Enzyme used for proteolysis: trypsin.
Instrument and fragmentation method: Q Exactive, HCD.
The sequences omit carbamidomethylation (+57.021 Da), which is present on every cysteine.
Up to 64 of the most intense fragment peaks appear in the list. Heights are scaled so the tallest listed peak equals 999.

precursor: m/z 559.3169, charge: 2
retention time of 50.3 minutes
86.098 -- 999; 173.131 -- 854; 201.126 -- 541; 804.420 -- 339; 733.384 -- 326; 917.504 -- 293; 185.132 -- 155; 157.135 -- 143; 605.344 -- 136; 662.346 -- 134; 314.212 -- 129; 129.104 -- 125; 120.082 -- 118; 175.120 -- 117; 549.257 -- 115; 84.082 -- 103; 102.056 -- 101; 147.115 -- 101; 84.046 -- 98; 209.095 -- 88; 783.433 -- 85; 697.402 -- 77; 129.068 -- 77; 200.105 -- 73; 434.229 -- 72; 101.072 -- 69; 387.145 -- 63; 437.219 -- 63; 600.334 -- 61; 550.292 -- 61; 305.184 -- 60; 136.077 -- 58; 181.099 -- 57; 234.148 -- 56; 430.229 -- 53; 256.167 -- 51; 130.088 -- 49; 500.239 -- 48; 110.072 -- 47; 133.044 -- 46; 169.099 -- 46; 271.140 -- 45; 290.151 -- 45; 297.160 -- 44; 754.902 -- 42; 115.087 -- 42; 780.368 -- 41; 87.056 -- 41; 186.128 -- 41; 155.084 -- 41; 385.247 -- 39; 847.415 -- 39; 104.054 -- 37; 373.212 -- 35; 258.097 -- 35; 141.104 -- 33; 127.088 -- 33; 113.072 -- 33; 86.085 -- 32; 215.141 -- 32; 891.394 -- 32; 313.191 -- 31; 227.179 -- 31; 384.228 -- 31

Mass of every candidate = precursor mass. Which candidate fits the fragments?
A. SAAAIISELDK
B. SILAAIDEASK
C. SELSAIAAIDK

Result: B, SILAAIDEASK. How many b and y ions match? 1 for A, 12 for B and 1 for C.

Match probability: 99%
Ion assignments: Imm-E-H2O = 84.05; Imm-K-NH3 = 84.08; Imm-L/I = 86.10; Imm-E = 102.06; y1-H2O = 129.10; y1-NH3 = 130.09; y1 = 147.12; internal-LA-CO = 157.14; a2 = 173.13; internal-LA = 185.13; b2 = 201.13; internal-IL = 227.18; y2 = 234.15; internal-LAA = 256.17; y3 = 305.18; b3 = 314.21; b4 = 385.25; y4 = 434.23; y5 = 549.26; y6 = 662.35; y7 = 733.38; y8 = 804.42; y9 = 917.50